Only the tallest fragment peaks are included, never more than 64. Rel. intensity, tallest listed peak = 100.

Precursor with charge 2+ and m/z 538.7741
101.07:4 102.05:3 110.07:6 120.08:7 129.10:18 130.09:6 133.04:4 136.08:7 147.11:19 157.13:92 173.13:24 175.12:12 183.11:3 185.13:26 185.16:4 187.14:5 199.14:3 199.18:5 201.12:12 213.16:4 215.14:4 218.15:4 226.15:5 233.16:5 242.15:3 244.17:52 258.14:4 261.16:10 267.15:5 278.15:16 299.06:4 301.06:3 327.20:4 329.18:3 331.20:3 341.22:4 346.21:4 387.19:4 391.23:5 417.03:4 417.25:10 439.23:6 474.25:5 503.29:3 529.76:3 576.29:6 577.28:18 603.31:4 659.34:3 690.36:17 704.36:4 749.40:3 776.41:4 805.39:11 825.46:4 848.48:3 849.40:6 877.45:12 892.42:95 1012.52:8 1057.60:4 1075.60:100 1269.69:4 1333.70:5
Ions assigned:
m/z 147.11: y1 +K
m/z 218.15: y2 +A
m/z 346.21: y3 +Q
m/z 417.25: y4 +A
m/z 577.28: y5 +C(cam)
m/z 690.36: y6 +I
m/z 805.39: y7 +D
m/z 892.42: y8 +S
m/z 185.13: b2 +AI
m/z 387.19: b4 +SD
m/z 129.10: y1-H2O
m/z 130.09: y1-NH3
m/z 201.12: y2-NH3
m/z 329.18: y3-NH3
m/z 157.13: a2
m/z 244.17: a3
m/z 101.07: Imm-Q
m/z 133.04: Imm-C(cam)
Best candidate: AISDIC(cam)AQAK
Assignment confidence: secure, 99%
Could also be: none
Modified residues: carbamidomethylation on C6
Formula: C44H77N13O16S
Calculated monoisotopic mass: 1075.5332 Da
Matched intensity: 53%
Cleavages seen: 8 of 9
Residues whose order the peaks leave open: A1-I2

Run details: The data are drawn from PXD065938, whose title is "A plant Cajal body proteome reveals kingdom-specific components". The biological material was derived from Nicotiana benthamiana. Recorded for this sample: material: leaf nuclear fractions and isolated Cajal bodies; extract: fluorescence-activated sorted nuclei and particles, crosslink reversed; method: label-free, Orbitrap Exploris 480, top20 HCD; pooled peak list. Proteins were subjected to digestion with trypsin. The software merged each recognised isotope cluster into one peak at charge 1.